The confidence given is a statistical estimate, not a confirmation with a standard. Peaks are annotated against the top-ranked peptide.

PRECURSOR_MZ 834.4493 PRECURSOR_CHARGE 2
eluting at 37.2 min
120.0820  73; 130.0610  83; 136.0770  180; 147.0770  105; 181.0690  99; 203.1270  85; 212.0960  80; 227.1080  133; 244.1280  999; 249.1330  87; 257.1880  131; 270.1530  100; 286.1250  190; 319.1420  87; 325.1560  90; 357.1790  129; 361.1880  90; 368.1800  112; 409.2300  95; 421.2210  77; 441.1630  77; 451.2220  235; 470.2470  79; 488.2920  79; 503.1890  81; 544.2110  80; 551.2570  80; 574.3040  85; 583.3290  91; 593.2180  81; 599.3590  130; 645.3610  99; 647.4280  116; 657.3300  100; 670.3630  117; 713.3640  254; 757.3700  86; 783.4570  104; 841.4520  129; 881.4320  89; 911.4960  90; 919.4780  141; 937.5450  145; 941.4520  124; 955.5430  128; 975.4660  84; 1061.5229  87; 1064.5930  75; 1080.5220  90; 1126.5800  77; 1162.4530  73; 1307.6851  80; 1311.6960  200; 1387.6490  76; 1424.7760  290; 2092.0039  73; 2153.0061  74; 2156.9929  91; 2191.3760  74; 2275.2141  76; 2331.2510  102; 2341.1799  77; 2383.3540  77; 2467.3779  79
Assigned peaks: y1 (147.0770) | y2 (244.1280) | y7 (713.3640) | b3 (270.1530) | b9 (955.5430) | b13 (1311.6960) | b14 (1424.7760) | y2-NH3 (227.1080) | b9-H2O (937.5450) | internal PMG (286.1250) | internal PMGAL (470.2470) | internal PLLM(ox)QA (670.3630)
First choice: ATPLLM(ox)QALPMGALPQ
Confidence in the match: very likely, 90%
Not ruled out: n/a
Chemical formula: C74H126N18O21S2
Theoretical neutral mass: 1666.8786 Da
Cleavages seen: 5 of 15
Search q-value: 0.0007
From protein: HLA class II histocompatibility antigen gamma chain (CD74, P04233)
Position in protein: 110-125
Observed mass: 1666.884 Da
Order not fixed by the main ion series: A1-P3, L4-L9, P10-A13

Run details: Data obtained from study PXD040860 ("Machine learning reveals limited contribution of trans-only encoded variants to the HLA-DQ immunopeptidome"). The sample was obtained from Homo sapiens. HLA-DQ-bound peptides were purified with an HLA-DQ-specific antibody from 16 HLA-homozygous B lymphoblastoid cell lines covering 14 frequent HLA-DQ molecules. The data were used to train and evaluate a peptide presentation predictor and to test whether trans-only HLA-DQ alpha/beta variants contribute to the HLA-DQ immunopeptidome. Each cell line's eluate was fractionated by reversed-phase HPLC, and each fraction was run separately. These are peptides measured without any protease digest. The instrument used was TripleTOF 5600.